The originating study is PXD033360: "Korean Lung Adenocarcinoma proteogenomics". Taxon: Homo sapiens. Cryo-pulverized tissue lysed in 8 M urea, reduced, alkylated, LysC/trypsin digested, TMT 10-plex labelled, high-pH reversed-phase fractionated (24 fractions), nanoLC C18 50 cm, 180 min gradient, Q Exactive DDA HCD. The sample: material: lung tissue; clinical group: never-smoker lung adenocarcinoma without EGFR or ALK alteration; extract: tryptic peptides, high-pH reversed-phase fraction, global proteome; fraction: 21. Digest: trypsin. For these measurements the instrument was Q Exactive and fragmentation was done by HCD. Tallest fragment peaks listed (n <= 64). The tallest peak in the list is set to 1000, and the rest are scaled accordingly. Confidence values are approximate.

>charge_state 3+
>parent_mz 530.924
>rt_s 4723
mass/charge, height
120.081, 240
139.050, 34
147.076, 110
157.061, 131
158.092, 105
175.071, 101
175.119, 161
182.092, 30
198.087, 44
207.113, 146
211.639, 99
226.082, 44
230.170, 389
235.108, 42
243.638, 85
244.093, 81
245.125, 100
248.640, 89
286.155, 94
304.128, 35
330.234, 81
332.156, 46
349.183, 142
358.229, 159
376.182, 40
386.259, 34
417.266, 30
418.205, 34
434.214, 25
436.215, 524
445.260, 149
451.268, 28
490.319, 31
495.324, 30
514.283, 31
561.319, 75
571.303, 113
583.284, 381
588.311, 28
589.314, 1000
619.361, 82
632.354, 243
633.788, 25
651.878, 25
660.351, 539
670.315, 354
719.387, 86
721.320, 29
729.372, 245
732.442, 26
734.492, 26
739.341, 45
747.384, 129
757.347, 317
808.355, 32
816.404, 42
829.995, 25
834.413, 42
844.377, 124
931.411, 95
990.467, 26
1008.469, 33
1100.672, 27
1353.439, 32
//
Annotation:
175.119  y1
349.183  y3
436.215  y4
583.284  y5
670.315  y6
757.347  y7
844.377  y8
931.411  y9
358.229  b1
445.260  b2
589.314  b4
660.351  b5
747.384  b6
834.413  b7
158.092  y1-NH3
245.125  y2-NH3
332.156  y3-NH3
418.205  y4-H2O
739.341  y7-H2O
514.283  b3-H2O
571.303  b4-H2O
729.372  b6-H2O
816.404  b7-H2O
990.467  b9-H2O
330.234  a1
417.266  a2
561.319  a4
632.354  a5
719.387  a6
147.076  internal SS-CO
157.061  internal SS-H2O
175.071  internal SS
207.113  internal SF-CO
235.108  internal SF
120.081  Imm-F
230.170  tag ion
Putative IDs:
1. [TMT6plex]-QSSGASSSSFSSSR, probability 0.99
Modified residues: a TMT 6/10/11-plex tag on the N-terminus
Calculated monoisotopic mass: 1589.7484 Da
Share of listed intensity explained: 84%
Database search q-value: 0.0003
Protein match: ATP-dependent RNA helicase DDX3X (DDX3X, O00571)
Measured neutral mass: 1589.750 Da
Order not shown by the fragments: S3-G4